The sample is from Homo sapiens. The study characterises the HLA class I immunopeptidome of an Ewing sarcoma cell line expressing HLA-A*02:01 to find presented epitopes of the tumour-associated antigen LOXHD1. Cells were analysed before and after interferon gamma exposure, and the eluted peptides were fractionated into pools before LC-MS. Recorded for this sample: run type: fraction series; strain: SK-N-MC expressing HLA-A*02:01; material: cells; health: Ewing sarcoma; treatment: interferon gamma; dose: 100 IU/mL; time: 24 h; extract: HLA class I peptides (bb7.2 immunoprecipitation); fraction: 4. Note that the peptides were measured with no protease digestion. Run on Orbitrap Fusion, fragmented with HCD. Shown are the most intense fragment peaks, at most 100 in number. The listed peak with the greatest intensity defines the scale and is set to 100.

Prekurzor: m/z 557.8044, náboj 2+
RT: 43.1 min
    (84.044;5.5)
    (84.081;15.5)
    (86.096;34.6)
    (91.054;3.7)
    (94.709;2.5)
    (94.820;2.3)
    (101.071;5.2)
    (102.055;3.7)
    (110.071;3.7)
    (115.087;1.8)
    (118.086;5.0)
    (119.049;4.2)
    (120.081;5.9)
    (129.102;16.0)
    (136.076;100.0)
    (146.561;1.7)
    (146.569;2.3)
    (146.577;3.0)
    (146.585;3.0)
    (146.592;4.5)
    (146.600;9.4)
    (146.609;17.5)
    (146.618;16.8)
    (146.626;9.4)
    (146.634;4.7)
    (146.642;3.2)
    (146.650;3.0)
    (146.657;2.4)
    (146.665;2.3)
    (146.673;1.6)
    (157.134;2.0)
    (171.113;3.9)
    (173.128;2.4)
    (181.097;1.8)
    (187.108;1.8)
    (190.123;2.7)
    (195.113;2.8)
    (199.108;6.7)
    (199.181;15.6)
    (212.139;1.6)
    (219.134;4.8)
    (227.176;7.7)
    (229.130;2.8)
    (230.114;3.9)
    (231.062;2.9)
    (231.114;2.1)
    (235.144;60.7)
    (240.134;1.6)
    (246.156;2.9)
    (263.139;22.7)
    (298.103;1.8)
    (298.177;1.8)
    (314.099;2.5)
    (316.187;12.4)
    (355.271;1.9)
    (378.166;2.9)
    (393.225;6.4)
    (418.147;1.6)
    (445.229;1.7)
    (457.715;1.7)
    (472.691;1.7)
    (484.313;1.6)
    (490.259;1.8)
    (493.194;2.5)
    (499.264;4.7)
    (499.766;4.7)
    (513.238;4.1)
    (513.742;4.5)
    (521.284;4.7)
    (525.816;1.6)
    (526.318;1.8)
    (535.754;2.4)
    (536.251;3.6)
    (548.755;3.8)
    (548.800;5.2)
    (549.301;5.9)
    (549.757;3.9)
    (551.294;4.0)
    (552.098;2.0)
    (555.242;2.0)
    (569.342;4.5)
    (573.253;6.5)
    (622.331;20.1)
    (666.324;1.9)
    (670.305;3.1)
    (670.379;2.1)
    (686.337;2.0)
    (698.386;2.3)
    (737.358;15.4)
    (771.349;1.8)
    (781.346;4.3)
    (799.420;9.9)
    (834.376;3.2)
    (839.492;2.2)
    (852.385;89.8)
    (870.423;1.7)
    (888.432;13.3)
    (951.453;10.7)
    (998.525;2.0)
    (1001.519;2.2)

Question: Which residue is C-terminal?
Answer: Valine (V).

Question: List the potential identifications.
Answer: LLKEGEEPTV
Confidence in the match: very strong, 99%

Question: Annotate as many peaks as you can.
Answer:
imm(L/I)	86.10
a2	199.18
imm(K-NH3)	84.08
y8	888.43
y3	316.19
b7	799.42
b2	227.18
parent-H2O^2 iso1	549.30
imm(E-H2O)	84.04
parent-H2O^2	548.80
y1	118.09
y2	219.13
b9^2 iso1	499.77
b9^2	499.26
imm(E)	102.06
y9	1001.52
b6	670.38
b3	355.27
y3-H2O	298.18
b9-H2O^2	490.26
y8-H2O	870.42
y4	445.23
b4	484.31